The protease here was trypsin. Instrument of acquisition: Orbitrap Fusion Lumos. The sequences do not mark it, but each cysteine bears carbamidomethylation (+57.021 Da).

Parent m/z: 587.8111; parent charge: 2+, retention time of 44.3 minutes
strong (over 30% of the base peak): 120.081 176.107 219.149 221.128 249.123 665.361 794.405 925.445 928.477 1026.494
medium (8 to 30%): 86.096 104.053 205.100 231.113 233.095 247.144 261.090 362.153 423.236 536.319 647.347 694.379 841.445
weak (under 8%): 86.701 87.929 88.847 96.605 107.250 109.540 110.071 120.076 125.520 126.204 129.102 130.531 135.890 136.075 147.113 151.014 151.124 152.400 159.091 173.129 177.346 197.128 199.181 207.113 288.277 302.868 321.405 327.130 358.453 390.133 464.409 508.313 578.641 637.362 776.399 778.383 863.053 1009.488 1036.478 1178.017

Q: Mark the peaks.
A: 147.113 y1, 508.313 y4, 694.379 y6, 841.445 y7, 928.477 y8, 247.144 b2, 129.102 y1-H2O, 219.149 a2, 86.096 immonium L/I, 120.081 immonium F

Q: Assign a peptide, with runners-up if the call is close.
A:
1. FVSFGETFLK | high, 99%

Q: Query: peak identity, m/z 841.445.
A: m/z 841.445 represents y7, namely the last 7 residues (FGETFLK), charge 1+.

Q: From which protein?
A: DNA recombination protein RmuC (CTM58_13635, A0A2M8TQ43), residues 373 to 382; the same sequence is also encoded elsewhere (other genes: 13).

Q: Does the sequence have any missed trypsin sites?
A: No missed sites.

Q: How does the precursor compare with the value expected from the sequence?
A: Calc. m/z 587.8108, error +0.5 ppm.